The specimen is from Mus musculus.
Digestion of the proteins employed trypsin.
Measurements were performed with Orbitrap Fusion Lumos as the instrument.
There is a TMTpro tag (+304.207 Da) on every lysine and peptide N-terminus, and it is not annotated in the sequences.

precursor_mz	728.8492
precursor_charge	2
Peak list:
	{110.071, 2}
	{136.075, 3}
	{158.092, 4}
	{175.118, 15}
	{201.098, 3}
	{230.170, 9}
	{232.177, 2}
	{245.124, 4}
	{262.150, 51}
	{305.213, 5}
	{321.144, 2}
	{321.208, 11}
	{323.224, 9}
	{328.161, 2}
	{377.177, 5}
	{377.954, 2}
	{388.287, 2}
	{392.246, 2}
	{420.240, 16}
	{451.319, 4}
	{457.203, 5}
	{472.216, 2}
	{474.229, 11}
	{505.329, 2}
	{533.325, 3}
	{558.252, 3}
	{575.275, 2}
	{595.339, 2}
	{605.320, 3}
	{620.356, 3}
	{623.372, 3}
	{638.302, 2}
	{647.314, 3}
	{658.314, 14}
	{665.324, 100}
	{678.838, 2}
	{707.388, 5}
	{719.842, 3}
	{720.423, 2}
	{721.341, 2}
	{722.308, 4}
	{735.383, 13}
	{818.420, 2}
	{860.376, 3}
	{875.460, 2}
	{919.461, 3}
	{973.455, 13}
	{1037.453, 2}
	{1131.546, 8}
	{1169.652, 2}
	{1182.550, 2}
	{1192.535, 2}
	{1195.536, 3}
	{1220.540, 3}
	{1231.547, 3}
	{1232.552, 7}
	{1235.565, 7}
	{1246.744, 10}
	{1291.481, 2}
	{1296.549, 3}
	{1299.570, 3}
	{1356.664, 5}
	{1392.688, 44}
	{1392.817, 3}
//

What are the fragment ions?
175.118 -> y1 +R | 262.150 -> y2 +S | 377.177 -> y3 +D | 474.229 -> y4 +P | 575.275 -> y5 +T | 722.308 -> y6 +M[+15.9949] | 1037.453 -> y9 +ISD | 420.240 -> b1 +D | 533.325 -> b2 +I | 620.356 -> b3 +S | 735.383 -> b4 +D | 1195.536 -> b8 | 158.092 -> y1-NH3 | 245.124 -> y2-NH3 | 457.203 -> y4-NH3 | 558.252 -> y5-NH3 | 658.314 -> y6-CH4SO | 860.376 -> y8-CH4SO | 973.455 -> y9-CH4SO | 818.420 -> b5-CH4SO | 919.461 -> b6-CH4SO | 1131.546 -> b8-CH4SO | 392.246 -> a1 | 505.329 -> a2 | 707.388 -> a4 | 719.842 -> parent-H2O++ | 305.213 -> intact tag

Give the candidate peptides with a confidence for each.
DISDM[+15.9949]TPDSR (99%)

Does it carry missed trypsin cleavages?
Missed cleavages: none.

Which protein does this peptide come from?
Trafficking protein particle complex subunit 12 (Trappc12, Q8K2L8), residues 138 to 147.

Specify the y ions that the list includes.
y1, y2, y3, y4, y5, y6 and y9.